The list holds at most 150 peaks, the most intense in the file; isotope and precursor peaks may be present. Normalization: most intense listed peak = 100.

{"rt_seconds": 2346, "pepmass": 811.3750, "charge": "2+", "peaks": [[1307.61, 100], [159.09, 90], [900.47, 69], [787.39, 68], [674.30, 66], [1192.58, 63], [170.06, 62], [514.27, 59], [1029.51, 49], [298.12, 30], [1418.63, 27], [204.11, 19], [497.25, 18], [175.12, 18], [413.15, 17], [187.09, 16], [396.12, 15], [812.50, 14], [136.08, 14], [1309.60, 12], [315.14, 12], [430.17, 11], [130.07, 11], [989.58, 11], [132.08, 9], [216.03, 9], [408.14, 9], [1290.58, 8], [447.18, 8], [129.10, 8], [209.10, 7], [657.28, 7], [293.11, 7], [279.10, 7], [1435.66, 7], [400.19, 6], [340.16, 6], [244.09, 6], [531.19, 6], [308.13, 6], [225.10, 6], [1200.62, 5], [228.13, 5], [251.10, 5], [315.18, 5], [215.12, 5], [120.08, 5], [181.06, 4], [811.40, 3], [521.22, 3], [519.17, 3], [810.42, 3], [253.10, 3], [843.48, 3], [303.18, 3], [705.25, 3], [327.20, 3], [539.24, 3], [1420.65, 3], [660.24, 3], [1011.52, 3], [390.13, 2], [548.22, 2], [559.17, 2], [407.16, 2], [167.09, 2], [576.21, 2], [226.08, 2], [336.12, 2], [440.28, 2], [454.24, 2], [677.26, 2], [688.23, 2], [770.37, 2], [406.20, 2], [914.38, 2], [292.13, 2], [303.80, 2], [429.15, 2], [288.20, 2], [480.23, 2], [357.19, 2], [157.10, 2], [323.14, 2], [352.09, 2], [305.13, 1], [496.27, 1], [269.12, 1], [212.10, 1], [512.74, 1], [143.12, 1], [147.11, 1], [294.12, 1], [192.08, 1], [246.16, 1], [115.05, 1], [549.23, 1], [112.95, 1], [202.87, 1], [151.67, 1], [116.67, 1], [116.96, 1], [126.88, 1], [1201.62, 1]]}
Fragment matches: 136.08: Y immonium; 159.09: W immonium; 175.12: y_1+; 212.10: int PN; 244.09: int QD; 246.16: y_2+; 251.10: int DY-CO; 269.12: int PNG; 279.10: int DY; 293.11: int YE; 294.12: int YE iso1; 298.12: b_2-NH3+; 303.18: y_3+; 315.14: b_2+; 340.16: int PNGA; 390.13: int DYE-H2O; 400.19: y_4-NH3+; 406.20: int YEL; 407.16: int QDY; 408.14: int DYE; 413.15: b_3-NH3+; 430.17: b_3+; 497.25: y_5-NH3+; 514.27: y_5+; 521.22: int DYEL; 576.21: b_4-NH3+; 657.28: y_6-NH3+; 674.30: y_6+; 705.25: b_5-NH3+; 787.39: y_7+; 900.47: y_8+; 1029.51: y_9+; 1192.58: y_10+; 1290.58: y_11-NH3+; 1307.61: y_11+; 1418.63: y_12-NH3+; 1435.66: y_12+
Best hit: WQDYELLC[Carbamidomethyl]PNGAR, 99%
PTMs: carbamidomethylation on C8
Elemental formula: C71H104N20O22S
Calculated mass: 1620.7355 Da
Mass error: -0.0 ppm
Backbone bonds with an ion: 11 of 12
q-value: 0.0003
Organism: Mus musculus
Measured neutral mass: 1620.735 Da
Residues the ladder does not order: P9-N10

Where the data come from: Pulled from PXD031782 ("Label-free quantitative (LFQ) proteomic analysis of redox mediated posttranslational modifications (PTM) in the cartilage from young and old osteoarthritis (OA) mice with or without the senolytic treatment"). Source species: Mus musculus. Sample conditions: strain: C57BL/6; material: knee joint cartilage; health: osteoarthritis (anterior cruciate ligament transection). Proteins were digested with trypsin. Spectra from Q Exactive HF.